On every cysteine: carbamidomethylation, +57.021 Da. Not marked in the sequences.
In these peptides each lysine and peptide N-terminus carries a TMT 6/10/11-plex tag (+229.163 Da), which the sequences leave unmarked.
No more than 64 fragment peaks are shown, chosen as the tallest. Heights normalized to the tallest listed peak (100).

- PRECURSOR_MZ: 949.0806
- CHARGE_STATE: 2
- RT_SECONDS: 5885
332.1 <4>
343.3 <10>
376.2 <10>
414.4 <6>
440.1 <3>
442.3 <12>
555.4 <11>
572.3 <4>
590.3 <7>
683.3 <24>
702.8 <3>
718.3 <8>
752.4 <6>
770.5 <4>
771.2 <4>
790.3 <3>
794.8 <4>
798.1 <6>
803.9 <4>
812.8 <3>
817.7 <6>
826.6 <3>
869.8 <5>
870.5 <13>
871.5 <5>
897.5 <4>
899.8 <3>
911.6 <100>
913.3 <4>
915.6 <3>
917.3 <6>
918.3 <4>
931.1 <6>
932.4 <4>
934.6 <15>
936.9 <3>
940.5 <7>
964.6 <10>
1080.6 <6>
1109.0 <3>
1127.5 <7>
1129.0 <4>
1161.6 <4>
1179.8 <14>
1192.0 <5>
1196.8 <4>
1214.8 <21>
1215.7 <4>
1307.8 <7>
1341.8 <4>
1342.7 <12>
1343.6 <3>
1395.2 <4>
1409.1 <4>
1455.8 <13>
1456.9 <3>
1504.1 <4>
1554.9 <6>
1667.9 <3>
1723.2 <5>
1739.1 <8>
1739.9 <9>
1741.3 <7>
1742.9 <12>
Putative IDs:
#1 LVIQSYFVQTLK (0.99)
Modifications: only the fixed ones
Formula: C85[13C]8H151N17[15N]2O22
Precursor mass error: -1.2 ppm
Share of listed intensity explained: 44%
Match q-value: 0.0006
Source protein: Intraflagellar transport protein 25 homolog (IFT25, Q9Y547)
Residues: 62-73
Order not shown by the fragments: T10-L11
Assigned peaks: 343.3 = b1; 376.2 = y1; 414.4 = a2; 442.3 = b2; 555.4 = b3; 572.3 = y3-H2O; 590.3 = y3; 683.3 = b4; 718.3 = y4; 752.4 = b5-H2O; 770.5 = b5; 817.7 = y5; 915.6 = b6-H2O; 964.6 = y6; 1080.6 = b7; 1127.5 = y7; 1161.6 = b8-H2O; 1179.8 = b8; 1196.8 = y8-H2O; 1214.8 = y8; 1215.7 = y8 isotope; 1307.8 = b9; 1342.7 = y9; 1343.6 = y9 isotope; 1455.8 = y10; 1456.9 = y10 isotope; 1554.9 = y11

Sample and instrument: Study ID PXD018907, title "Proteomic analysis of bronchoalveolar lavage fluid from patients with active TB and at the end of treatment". This one is from Homo sapiens. BALF supernatant filtered, concentrated, albumin/IgG depleted, acetone precipitated, FASP trypsin digestion, TMT 10-plex labelling, pooled, C18 StageTip high-pH fractionation (10 fractions); nanoLC C18, Orbitrap Fusion Lumos, positive DDA SPS-MS3. Sample details: material: bronchoalveolar lavage fluid supernatant; mixed groups: active TB pretreatment and end of treatment in one TMT set; extract: albumin and IgG depleted, C18 StageTip fractionated peptides; fraction: fraction 10. Proteins were digested with trypsin. The measurements used Orbitrap Fusion Lumos as the mass spectrometer and CID for fragmentation. Fragment tolerance: 0.5 m/z.